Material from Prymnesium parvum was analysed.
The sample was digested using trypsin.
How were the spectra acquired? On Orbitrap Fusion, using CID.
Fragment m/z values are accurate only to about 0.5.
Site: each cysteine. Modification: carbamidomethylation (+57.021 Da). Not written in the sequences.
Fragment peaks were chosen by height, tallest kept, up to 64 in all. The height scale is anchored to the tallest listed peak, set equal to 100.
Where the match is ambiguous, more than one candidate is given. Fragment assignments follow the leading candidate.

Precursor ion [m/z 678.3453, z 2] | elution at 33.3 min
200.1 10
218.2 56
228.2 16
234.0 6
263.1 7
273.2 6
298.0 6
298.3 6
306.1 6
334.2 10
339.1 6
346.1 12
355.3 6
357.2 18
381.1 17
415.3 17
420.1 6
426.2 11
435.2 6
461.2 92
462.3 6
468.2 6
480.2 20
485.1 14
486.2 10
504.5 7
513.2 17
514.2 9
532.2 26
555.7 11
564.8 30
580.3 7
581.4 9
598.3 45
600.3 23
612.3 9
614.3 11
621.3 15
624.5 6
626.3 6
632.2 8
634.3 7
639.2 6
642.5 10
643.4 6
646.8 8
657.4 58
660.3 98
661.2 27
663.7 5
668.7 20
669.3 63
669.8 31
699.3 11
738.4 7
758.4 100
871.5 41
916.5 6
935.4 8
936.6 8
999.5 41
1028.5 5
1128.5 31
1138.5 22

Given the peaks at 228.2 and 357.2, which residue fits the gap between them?
The gap equals 129.0 and corresponds to glutamate (E), which has a residue mass of 129.0.

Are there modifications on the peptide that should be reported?
The answer is no.

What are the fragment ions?
ion	m/z
y2 +AK	218.2
y3 +H	355.3
y4 +A	426.2
y5 +S	513.2
y6 +S	600.3
y7 +G	657.4
y8 +T	758.4
y9 +L	871.5
y10 +Q	999.5
y11 +E	1128.5
y11²⁺	564.8
y12²⁺ +L	621.3
b2 +NL	228.2
b3 +E	357.2
b4 +Q	485.1
b5 +L	598.3
b6 +T	699.3
b11	1138.5
y7-H2O	639.2
y11-H2O²⁺	555.7
y12-H2O²⁺	612.3
b3-H2O	339.1
b4-NH3	468.2
b5-H2O	580.3
b5-NH3	581.4
b7-H2O	738.4
a2 or y2-H2O	200.1
precursor-H2O²⁺	669.3

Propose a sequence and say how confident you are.
NLEQLTGSSAHAK
ID confidence: near certain

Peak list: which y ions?
y2, y3, y4, y5, y6, y7, y8, y9, y10, y11 and y12.

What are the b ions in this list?
b2, b3, b4, b5, b6 and b11.

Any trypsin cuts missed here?
Count: 0.